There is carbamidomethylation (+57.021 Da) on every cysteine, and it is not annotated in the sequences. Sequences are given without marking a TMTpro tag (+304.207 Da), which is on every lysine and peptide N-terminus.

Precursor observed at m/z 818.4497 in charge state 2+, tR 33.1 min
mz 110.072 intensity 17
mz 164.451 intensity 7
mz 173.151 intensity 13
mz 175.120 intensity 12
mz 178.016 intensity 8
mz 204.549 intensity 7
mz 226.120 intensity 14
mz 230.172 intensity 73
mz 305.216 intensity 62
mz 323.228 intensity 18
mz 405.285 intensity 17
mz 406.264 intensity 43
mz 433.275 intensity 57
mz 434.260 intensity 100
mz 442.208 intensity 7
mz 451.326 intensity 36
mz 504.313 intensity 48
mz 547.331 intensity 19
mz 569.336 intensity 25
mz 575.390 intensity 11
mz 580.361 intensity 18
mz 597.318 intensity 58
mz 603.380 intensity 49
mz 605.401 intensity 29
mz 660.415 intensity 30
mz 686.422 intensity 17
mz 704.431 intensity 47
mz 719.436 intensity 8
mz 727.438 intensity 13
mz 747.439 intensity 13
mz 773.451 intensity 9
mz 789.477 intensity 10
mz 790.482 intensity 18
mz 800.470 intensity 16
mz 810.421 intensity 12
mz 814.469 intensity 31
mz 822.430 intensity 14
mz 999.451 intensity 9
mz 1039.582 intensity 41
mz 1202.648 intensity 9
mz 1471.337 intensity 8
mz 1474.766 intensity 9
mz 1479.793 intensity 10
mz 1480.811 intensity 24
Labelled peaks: 434.260 = b1; 305.216 = intact tag; 597.318 = b2; 406.264 = a1; 1039.582 = y6; 451.326 = y1; 814.469 = y4; 569.336 = a2; 580.361 = y2; 822.430 = b4; 727.438 = y3; 1202.648 = y7
ID: EYPQSFEK
Confidence: 0.99
Lower-ranked matches: none close
Mods: only the fixed ones | Calculated mass: 1634.8801 Da | Mass error: +2.9 ppm | Intensity explained: 41% | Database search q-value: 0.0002 | Precursor neutral mass: 1634.885 Da | Order taken from the database: P3-Q4

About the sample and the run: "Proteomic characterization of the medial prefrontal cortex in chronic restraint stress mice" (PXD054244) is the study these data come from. Biological source: Mus musculus. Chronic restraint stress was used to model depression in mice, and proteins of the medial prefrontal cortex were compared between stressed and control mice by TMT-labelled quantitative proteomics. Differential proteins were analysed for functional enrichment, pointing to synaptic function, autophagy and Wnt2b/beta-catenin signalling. Conditions of this sample: material: medial prefrontal cortex. Proteins were cut into peptides with trypsin. Source instrument: Orbitrap Fusion Lumos.